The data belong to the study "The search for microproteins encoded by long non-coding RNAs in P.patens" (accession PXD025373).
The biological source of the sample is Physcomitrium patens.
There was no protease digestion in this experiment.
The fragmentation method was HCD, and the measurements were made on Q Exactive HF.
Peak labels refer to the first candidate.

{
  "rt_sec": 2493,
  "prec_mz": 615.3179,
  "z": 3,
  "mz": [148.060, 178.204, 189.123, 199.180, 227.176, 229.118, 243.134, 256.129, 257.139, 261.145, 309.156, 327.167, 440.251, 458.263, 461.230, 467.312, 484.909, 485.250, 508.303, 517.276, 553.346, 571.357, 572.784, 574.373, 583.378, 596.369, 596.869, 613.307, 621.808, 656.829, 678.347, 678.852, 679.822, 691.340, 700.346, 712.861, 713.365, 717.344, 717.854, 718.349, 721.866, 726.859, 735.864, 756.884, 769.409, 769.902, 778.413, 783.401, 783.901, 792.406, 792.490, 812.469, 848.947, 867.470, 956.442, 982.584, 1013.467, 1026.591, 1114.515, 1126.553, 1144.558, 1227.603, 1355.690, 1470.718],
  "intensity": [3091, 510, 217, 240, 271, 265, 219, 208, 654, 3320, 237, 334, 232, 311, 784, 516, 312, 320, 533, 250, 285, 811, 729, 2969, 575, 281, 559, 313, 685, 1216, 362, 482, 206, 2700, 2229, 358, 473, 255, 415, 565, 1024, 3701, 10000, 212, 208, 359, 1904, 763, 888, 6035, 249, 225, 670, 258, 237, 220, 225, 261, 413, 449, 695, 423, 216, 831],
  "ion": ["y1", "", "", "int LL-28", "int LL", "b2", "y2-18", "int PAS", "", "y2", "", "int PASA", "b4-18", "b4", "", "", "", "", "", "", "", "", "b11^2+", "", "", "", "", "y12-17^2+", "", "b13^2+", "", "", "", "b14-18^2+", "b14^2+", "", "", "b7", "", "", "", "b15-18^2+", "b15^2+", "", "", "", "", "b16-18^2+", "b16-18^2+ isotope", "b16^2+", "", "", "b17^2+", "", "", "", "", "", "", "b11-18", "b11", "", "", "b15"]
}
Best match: IDKTGSDVRGDPASALLE
Assignment confidence: high, 99%
PTMs: none; Formula: C77H130N22O30; Monoisotopic mass: 1842.9323 Da; Precursor mass error: -0.2 ppm; Matched intensity: 67%; Protein: Lon protease homolog 2, peroxisomal (LOC112286968, A0A2K1K325); Residues: 486-503; Measured neutral mass: 1842.932 Da